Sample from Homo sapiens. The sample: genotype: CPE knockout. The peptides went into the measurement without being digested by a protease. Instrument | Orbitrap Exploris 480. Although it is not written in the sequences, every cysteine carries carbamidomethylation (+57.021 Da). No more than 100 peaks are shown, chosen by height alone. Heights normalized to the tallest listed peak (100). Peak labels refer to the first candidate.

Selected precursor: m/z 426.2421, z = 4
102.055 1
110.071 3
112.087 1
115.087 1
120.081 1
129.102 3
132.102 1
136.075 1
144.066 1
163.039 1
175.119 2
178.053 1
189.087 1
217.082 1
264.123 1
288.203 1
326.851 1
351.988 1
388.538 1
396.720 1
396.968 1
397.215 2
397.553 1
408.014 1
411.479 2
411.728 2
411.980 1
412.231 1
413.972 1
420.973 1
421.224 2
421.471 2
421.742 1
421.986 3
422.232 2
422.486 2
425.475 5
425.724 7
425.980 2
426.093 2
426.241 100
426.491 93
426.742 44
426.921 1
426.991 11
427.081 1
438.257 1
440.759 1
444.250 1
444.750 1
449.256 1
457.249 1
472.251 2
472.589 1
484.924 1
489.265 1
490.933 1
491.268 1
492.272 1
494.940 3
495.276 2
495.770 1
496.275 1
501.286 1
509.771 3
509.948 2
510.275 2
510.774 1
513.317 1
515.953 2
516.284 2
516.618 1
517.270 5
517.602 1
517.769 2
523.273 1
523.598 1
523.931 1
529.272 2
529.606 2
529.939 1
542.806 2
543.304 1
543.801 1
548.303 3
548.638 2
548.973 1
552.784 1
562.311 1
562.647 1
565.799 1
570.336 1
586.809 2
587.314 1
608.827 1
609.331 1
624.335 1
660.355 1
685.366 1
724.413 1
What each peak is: 426.241 precursor⁴⁺, 426.491 precursor⁴⁺ M+1, 426.742 precursor⁴⁺ M+2, 426.991 precursor⁴⁺ M+3, 421.986 precursor-NH3⁴⁺, 509.771 b9-NH3²⁺, 411.728 b7²⁺, 510.275 b9-NH3²⁺ M+1, 586.809 b11-NH3²⁺, 542.806 y10²⁺, 472.251 b13³⁺, 509.948 b14³⁺, 175.119 y1, 397.215 b11³⁺, 515.953 y14³⁺, 516.284 y14³⁺ M+1, 513.317 y4, 543.304 y10²⁺ M+1, 136.075 imm. Y, 472.589 b13³⁺ M+1, 421.742 precursor-H2O⁴⁺, 326.851 b8³⁺, 120.081 imm. F, 570.336 y5, 587.314 b11-NH3²⁺ M+1, 412.231 b7²⁺ M+1, 624.335 y11²⁺, 724.413 y7, 440.759 y8²⁺, 397.553 b11³⁺ M+1, 438.257 b4-NH3, 543.801 y10²⁺ M+2, 516.618 y14³⁺ M+2, 510.774 b9-NH3²⁺ M+2, 112.087 imm. R-NH3, 288.203 y2
Candidate: RARAYGFRGPGPQLR
Confidence in the match: 99%
Could also be: nothing close
PTMs: none; Formula: C75H120N28O18; Theoretical neutral mass: 1700.9335 Da; Matched intensity: 77%; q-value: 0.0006; Protein match: Chromogranin-A (CHGA, P10645); Location: 377-391; Taxon: Homo sapiens; Measured neutral mass: 1700.939 Da; Order taken from the database: A2-A4, G6-F7, G9-P10, P12-Q13